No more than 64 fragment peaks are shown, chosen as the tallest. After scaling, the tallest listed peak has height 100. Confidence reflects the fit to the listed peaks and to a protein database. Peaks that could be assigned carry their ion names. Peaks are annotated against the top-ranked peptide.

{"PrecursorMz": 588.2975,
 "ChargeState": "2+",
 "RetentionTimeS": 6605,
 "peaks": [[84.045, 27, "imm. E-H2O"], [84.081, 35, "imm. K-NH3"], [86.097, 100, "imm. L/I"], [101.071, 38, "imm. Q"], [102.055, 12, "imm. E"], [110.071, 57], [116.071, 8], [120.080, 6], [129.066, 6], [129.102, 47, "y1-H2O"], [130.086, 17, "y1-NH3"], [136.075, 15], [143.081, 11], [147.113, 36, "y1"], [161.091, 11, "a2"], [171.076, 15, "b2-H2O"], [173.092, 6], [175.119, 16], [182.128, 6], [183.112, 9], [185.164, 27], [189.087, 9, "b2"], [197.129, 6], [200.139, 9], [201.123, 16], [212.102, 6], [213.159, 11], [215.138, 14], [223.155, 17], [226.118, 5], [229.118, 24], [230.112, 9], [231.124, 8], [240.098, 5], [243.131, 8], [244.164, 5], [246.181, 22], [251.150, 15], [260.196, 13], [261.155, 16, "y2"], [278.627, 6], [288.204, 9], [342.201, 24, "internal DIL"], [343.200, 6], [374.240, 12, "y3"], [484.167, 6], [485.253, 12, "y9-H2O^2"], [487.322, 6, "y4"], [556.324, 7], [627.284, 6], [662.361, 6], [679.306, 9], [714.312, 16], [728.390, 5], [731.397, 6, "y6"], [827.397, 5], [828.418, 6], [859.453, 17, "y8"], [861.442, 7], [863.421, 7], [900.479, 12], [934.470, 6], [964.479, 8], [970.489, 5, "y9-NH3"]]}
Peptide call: STQGAEDILNK, very strong, 99%
Modifications: none; Theoretical neutral mass: 1174.5830 Da; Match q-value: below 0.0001; Species: Danio rerio; Order not fixed by the main ion series: S1-T2, G4-A5, E6-D7

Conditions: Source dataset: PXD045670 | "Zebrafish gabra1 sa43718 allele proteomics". The sample comes from Danio rerio. Sample details: material: whole brain homogenate. Cleaved with trypsin. MS/MS acquired on Q Exactive.